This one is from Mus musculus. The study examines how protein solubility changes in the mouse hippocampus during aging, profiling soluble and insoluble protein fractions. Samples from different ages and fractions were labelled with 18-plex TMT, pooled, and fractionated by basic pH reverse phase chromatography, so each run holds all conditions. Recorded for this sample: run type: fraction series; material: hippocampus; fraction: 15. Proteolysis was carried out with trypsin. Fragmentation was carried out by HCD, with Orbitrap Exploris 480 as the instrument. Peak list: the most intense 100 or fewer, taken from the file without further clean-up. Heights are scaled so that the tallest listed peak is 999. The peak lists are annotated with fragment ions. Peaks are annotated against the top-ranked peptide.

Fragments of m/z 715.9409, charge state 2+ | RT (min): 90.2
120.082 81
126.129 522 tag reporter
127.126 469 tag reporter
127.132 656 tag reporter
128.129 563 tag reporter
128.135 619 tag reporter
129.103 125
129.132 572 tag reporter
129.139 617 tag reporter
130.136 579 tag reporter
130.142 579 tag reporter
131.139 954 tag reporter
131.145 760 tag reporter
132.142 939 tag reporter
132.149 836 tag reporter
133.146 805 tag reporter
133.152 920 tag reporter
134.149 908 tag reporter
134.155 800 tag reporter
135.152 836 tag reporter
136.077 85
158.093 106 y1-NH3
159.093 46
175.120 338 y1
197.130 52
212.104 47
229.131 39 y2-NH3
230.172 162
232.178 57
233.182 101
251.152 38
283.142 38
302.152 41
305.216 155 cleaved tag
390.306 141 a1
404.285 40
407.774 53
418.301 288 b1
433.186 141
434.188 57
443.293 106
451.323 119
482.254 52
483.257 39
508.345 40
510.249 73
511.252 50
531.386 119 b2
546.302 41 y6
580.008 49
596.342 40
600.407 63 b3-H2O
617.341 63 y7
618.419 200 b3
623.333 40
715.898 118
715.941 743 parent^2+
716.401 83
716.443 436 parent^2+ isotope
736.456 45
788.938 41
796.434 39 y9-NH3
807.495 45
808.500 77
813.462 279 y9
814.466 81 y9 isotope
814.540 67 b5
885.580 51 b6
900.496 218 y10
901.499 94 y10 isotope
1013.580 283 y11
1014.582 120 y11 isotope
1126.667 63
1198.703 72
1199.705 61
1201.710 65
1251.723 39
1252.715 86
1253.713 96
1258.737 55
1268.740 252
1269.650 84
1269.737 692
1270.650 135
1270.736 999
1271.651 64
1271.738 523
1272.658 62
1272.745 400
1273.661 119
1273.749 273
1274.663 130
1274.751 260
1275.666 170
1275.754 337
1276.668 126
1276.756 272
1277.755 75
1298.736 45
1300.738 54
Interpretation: [TMTpro]-LLSPVAAASAAR 0.99
Theoretical neutral mass: 1429.8578 Da
Mass error: +6.6 ppm
Share of listed intensity explained: 68%
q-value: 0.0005